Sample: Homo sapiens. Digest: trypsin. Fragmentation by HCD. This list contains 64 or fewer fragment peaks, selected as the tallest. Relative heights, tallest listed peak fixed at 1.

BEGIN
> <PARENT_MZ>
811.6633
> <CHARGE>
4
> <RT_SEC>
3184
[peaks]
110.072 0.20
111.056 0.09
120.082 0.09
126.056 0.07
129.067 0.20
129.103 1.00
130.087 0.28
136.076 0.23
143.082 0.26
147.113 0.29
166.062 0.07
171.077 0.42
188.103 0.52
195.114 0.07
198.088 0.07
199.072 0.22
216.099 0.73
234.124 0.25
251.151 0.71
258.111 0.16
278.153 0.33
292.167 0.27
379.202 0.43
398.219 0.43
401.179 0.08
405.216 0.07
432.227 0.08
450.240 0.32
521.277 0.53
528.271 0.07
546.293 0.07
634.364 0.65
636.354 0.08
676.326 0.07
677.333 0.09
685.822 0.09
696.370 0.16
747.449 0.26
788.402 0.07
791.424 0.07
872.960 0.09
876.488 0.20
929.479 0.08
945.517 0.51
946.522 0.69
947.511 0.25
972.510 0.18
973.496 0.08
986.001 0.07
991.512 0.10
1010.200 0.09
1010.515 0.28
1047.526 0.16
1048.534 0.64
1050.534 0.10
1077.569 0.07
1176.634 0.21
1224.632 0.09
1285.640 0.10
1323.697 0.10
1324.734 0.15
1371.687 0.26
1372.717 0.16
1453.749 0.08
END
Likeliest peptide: NTNAETRETLQELYKEFKGDEILAATMK 99%
Mods: none
Molecular formula: C140H227N37O49S
Mass error: +3.4 ppm
Explained intensity: 56%
Backbone bonds with an ion: 14 of 27
Order taken from the database: N1-T2, N3-A4, E5-E16
Labelled peaks:
120.082  imm(F)
129.103  y1-18
130.087  y1-17
136.076  imm(Y)
143.082  AA internal
147.113  y1
188.103  a2
198.088  b2-18
199.072  b2-17
216.099  b2
258.111  QE internal
278.153  y2
292.167  YK internal
379.202  y3
401.179  b4
405.216  KEF internal
432.227  y4-18
450.240  y4
521.277  y5
634.364  y6
685.822  b12-17^2
747.449  y7
876.488  y8
973.496  y9-18
991.512  y9
1010.200  y26^3
1048.534  y10
1176.634  y11
1323.697  y12